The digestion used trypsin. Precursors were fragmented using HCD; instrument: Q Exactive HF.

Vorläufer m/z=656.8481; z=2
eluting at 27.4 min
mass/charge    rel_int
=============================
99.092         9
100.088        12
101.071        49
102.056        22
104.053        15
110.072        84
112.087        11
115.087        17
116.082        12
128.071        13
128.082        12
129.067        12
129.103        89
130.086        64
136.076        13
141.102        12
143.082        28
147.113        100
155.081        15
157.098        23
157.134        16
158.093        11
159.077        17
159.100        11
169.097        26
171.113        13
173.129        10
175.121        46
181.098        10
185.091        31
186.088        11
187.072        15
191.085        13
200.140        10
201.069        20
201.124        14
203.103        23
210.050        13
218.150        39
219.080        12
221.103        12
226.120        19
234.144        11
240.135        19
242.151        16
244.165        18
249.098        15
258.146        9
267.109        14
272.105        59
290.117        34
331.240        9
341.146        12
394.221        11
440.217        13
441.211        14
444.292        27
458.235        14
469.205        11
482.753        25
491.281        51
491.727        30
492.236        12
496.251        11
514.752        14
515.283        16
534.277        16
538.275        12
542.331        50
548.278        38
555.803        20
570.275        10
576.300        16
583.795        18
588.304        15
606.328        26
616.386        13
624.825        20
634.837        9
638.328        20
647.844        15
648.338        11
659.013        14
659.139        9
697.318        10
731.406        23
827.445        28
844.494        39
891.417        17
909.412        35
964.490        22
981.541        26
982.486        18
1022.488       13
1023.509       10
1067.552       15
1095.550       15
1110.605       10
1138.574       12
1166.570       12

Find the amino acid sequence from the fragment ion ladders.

The neutral mass is 1311.682 Da for the 2+ precursor at m/z 656.8481.

y series | from C-terminus | start H2O + H+ (19.018):
y1 147.113: +128.095 = K
y2 218.150: +71.037 = A
y3 331.240: +113.090 = L/I
y5 616.386: +285.146 = a gap that may be E + R, or V + W (this step gives no order)
y6 731.406: +115.020 = D
y7 844.494: +113.088 = L/I
y8 981.541: +137.047 = H
What remains between the final y ion and the whole peptide (MH+)? 331.15 = a gap, left open

b ions read from the N-terminal end; the starting point is a proton (1.007):
b2 203.103: +202.096 = a gap that may be A + M, or T + T (this step gives no order)
b4 469.205: +266.102 = a gap that may be E + H (this step gives no order)
b6 697.318: +228.113 = a gap that may be D + L/I, or E + V, or M + P (this step gives no order)
b 1095.550: +398.232 = a gap, left open
b 1166.570: +71.020 = A
Gap between the last b ion and the whole peptide (MH+, less water): 128.11 = K

Between the cleavages of b 203.103 and y 981.541, by the precursor mass: 129.05 = E

That gives (202.096 Da)EHLD(285.146 Da)LAK; these steps do not settle the rest. Leu and Ile weigh the same, so both are written L.

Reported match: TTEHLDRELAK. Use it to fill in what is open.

The gap of 202.096 is TT, calculated 202.095.
The gap of 285.146 is RE, calculated 285.144.
Its calculated mass is 1311.678 Da, and the precursor gives 1311.682.

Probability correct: 0.99
Peak annotations:
102.06 immonium E
110.07 immonium H
112.09 immonium R-NH3
129.10 y1-H2O
130.09 y1-NH3
147.11 y1
185.09 b2-H2O
200.14 y2-H2O
201.12 y2-NH3
203.10 b2
218.15 y2
331.24 y3
441.21 a4
469.21 b4
491.28 y8^2+
491.73 b8^2+
548.28 b9^2+
555.80 y9^2+
583.80 b10^2+
606.33 y10^2+
616.39 y5
647.84 precursor-H2O^2+
648.34 precursor-NH3^2+
697.32 b6
731.41 y6
844.49 y7
981.54 y8
1067.55 a9
1095.55 b9
1110.61 y9
1166.57 b10